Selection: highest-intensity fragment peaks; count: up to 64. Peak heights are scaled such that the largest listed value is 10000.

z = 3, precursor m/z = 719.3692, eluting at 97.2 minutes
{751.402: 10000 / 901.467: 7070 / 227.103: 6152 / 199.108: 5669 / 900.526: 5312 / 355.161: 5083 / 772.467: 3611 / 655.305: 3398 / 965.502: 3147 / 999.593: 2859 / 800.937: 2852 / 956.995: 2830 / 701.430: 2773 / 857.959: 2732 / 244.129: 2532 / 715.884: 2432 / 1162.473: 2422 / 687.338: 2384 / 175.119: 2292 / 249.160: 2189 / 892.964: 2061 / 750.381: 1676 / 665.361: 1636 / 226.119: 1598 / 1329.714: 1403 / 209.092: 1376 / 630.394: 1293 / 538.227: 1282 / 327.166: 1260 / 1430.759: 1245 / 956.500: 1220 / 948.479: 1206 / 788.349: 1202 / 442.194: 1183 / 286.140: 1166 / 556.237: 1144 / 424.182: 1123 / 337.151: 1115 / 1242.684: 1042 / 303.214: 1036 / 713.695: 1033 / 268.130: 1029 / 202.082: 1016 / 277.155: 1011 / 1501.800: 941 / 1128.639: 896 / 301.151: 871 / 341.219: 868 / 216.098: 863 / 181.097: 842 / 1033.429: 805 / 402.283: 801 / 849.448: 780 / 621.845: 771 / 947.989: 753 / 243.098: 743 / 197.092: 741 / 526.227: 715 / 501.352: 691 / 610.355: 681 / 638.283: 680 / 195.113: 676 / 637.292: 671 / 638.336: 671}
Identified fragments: y1 +R = 175.119, y2 +K = 303.214, y3 +V = 402.283, y4 +V = 501.352, y5 +E = 630.394, y6 +A = 701.430, y7 +A = 772.467, y8 +Q = 900.526, y9 +V = 999.593, y10 +E = 1128.639, y11 +N = 1242.684, y11^2 = 621.845, y12 +S = 1329.714, y12^2 = 665.361, y13 +T = 1430.759, y13^2 = 715.884, y14 +A = 1501.800, y14^2 = 751.402, y15^2 +V = 800.937, y16^2 +N = 857.959, y17^2 +S = 901.467, y18^2 +Q = 965.502, b2 +[+26.0157]-EA = 227.103, b3 +Q = 355.161, b4 +S = 442.194, b5 +N = 556.237, b6 +V = 655.305, y16-NH3^2 = 849.448, y17-NH3^2 = 892.964, y18-H2O^2 = 956.500, y18-NH3^2 = 956.995, b2-H2O = 209.092, b3-H2O = 337.151, b4-H2O = 424.182, b5-H2O = 538.227, b6-H2O = 637.292, b6-NH3 = 638.283, a2 = 199.108, a3 = 327.166, parent-NH3^3 = 713.695, int(SN) = 202.082, int(QS) = 216.098, int(SNV) = 301.151
Ranking:
1. [+26.0157]-EAQSNVATSNEVQAAEVVKR: fairly confident
Theoretical neutral mass: 2155.0869 Da
Bonds covered: 18 of 19
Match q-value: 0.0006
Source protein: Protein clueless (clu, A1ZAB5)
Location: 784-803
Taxon: Drosophila melanogaster
Residues whose order the peaks leave open: E1-A2

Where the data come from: Species: Drosophila melanogaster. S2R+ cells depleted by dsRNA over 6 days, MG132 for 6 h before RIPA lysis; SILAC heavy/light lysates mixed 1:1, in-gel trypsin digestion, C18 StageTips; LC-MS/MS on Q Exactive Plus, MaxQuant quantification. Experimental condition: strain: S2R+; material: cells; genotype: control knockdown (lacZ dsRNA). The digesting enzyme was trypsin. Acquisition details: instrument Q Exactive Plus, fragmentation HCD.